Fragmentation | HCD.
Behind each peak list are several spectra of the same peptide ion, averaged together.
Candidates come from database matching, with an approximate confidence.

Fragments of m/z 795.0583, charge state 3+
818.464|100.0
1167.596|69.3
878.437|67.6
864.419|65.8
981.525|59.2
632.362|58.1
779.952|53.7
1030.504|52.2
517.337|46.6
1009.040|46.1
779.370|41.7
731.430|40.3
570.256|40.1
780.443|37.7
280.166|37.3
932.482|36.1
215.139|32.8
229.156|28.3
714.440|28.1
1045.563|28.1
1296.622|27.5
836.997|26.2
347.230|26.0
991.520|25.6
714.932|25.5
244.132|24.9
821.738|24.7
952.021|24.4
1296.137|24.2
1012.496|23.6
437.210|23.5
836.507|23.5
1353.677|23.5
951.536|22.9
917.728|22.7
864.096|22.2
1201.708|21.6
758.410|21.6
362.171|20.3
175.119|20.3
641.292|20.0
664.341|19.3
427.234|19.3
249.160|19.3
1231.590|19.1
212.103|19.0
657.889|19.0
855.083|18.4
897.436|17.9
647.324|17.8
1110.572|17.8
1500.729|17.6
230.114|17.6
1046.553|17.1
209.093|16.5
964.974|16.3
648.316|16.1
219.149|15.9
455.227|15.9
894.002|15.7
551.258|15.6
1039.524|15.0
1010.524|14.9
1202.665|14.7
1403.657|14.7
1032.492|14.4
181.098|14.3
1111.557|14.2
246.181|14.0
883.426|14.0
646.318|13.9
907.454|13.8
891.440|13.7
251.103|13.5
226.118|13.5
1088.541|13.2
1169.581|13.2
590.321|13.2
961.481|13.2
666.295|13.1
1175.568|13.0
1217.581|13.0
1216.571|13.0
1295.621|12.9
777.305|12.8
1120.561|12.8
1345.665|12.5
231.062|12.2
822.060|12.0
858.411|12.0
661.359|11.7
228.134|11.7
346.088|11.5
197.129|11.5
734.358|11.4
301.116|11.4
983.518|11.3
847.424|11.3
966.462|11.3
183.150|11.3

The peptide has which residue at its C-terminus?
Lysine, written K.

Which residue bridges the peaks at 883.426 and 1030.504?
Observed difference: 147.078. Matching residue: phenylalanine (F). Residue mass: 147.068.

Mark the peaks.
246.181 (y2) | 347.230 (y3) | 517.337 (y5) | 632.362 (y6) | 731.430 (y7) | 818.464 (y8) | 981.525 (y9) | 1110.572 (y10) | 1167.596 (y11) | 1353.677 (y12) | 1500.729 (y13) | 907.454 (y16^2) | 964.974 (y17^2) | 209.093 (b2) | 455.227 (b4) | 570.256 (b5) | 641.292 (b6) | 883.426 (b8) | 1030.504 (b9) | 1216.571 (b10) | 229.156 (y2-NH3) | 437.210 (b4-H2O) | 1012.496 (b9-H2O) | 181.098 (a2) | 280.166 (a3) | 427.234 (a4) | 301.116 (internal DAN) | 362.171 (internal VFD) | 1111.557 (y10 M+1) | 1217.581 (b10 M+1)

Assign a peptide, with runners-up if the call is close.
Q[Gln->pyro-Glu]PVFDANKFWGEYSVDGLTVK (confidence 99%)

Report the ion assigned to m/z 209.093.
Ion: b2. m/z: 209.093. Corresponds to the first 2 residues (QP), charge 1+.

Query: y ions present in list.
y2, y3, y5, y6, y7, y8, y9, y10, y11, y12, y13, y16 and y17.

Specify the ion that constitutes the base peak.
Assignment for m/z 818.464: y8, i.e. the last 8 residues (SVDGLTVK), charge 1+.